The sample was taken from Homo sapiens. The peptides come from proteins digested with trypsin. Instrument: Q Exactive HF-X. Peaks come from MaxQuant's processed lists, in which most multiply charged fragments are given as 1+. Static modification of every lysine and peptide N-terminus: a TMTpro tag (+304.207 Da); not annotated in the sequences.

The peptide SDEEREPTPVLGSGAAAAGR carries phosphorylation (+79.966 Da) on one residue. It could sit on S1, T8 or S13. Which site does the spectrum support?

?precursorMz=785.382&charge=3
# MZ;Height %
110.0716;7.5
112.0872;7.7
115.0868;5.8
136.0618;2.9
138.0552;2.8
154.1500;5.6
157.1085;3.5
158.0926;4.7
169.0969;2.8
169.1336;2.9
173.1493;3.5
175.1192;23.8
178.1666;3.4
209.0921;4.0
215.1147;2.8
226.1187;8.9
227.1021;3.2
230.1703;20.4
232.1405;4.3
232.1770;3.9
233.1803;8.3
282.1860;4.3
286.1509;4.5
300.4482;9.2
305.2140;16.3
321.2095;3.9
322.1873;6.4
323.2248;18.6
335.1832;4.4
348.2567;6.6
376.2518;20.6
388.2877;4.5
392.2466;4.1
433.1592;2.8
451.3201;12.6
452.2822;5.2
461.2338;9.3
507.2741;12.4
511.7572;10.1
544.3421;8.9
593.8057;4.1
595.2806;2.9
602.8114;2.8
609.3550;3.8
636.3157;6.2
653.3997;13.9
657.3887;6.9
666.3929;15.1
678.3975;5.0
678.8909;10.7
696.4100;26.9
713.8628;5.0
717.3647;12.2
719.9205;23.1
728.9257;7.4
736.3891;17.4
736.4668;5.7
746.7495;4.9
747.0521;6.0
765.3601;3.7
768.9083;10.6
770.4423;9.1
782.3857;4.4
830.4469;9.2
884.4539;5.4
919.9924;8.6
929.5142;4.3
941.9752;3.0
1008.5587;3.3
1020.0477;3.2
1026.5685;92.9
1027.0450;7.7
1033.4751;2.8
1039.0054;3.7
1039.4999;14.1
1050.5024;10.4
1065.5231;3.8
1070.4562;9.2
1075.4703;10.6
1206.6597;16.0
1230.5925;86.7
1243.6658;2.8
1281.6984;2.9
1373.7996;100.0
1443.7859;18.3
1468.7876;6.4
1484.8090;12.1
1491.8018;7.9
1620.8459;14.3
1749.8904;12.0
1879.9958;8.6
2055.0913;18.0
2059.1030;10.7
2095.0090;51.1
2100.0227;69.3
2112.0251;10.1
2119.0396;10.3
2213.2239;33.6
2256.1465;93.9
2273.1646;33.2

The modified residue is T8: SDEEREPT(+79.97)PVLGSGAAAAGR. Localization to T8 is in line with y(9) at 717.3647, y(10) at 830.4469 and y(12) at 1026.5685; localization to S13 is not. Take b(5)++ at 461.2338, b(2) at 507.2741 and b(6) at 1050.5024: this evidence fits T8 and not S1.

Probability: 99%
Matched peaks: 112.09 imm. R-NH3, 157.11 y(1)-H2O, 158.09 y(1)-NH3, 175.12 y(1), 215.11 y(2)-NH3, 232.14 y(2), 286.15 y(3)-NH3, 305.21 whole tag, 392.25 b(1), 461.23 b(5)++, 507.27 b(2), 636.32 b(3), 713.86 b(10)-H3PO4++, 717.36 y(9), 765.36 b(4), 830.45 y(10), 929.51 y(11), 941.98 b(16)-H3PO4++, 1008.56 y(12)-H2O, 1026.57 y(12), 1033.48 b(6)-NH3, 1050.50 b(6), 1206.66 y(14)-H3PO4, 1230.59 b(8)-H3PO4, 1491.80 y(16)-H3PO4, 1620.85 y(17)-H3PO4, 1749.89 y(18)-H3PO4